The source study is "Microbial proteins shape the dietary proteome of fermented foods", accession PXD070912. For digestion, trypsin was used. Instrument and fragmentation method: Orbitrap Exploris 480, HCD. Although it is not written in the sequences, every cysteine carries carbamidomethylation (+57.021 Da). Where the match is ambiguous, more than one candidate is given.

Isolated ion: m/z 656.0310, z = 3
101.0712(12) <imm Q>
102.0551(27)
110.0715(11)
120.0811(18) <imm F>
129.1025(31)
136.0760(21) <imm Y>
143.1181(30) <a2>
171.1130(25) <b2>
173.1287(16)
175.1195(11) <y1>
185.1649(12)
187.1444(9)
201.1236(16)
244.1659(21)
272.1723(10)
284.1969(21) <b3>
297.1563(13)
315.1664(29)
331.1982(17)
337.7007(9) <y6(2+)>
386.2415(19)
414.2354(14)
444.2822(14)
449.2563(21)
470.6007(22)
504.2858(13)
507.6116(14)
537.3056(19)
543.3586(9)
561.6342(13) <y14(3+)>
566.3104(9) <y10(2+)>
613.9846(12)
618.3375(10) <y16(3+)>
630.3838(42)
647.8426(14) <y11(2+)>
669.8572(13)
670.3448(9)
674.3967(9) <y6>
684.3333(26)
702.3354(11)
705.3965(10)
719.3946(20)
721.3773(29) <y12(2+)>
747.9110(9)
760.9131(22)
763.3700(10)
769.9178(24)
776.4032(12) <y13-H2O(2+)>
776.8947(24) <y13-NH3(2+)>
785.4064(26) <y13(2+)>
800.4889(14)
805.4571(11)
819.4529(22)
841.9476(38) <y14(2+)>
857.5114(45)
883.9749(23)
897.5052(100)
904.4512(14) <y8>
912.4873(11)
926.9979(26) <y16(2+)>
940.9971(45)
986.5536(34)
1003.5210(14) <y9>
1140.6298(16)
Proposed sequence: LGILQFYKVDDSGKVQR
Confidence in the match: high, 99%
Formula: C89H144N24O26
Precursor mass error: +1.4 ppm
Matched intensity: 30%
Bonds covered: 11 of 16
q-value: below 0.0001
Residues the ladder does not order: S12-Q16
Probable second peptide in the scan: LRSPDDERKQIVTVEGGLSVISPK, 4+, precursor 656.62. Ions: y2 244.1659; y3 331.1982; y4 444.2822; y6 630.3838; b6 684.3333; y8 800.4889; y9 857.5114; y10 986.5536